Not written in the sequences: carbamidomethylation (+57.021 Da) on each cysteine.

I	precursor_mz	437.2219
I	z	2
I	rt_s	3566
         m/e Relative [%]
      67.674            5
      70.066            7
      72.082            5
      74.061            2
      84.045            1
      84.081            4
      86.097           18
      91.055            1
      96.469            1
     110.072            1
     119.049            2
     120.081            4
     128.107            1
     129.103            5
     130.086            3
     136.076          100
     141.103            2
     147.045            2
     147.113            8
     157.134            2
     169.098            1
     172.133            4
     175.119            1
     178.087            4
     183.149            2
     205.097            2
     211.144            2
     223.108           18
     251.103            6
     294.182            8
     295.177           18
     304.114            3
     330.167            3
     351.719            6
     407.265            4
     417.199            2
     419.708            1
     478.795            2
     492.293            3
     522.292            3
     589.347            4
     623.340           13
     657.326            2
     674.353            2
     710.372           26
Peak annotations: 147.113 y1; 294.182 y2; 407.265 y3; 522.292 y4; 623.340 y5; 710.372 y6; 251.103 b2; 129.103 y1-H2O; 130.086 y1-NH3; 223.108 a2; 304.114 internal STD; 330.167 internal TDL; 417.199 internal STDL; 74.061 imm T; 84.081 imm K-NH3; 86.097 imm L/I; 120.081 imm F; 136.076 imm Y
Interpretation: YSTDLFK
Certainty: almost certain, 99%
Mods: none
Elemental formula: C41H60N8O13
Theoretical neutral mass: 872.4280 Da
Share of listed intensity explained: 73%
Cleavages seen: 6 of 6
Precursor neutral mass: 872.429 Da

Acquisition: The study's record names Caenorhabditis briggsae and Pristionchus pacificus. Sample details: material: whole animals (gravid adults); genotype: wild type; treatment: IgG control (rabbit IgG); time: adult; extract: immunoprecipitation. Proteins were cut into peptides with trypsin. Mass spectrometer Q Exactive Plus, fragmentation HCD.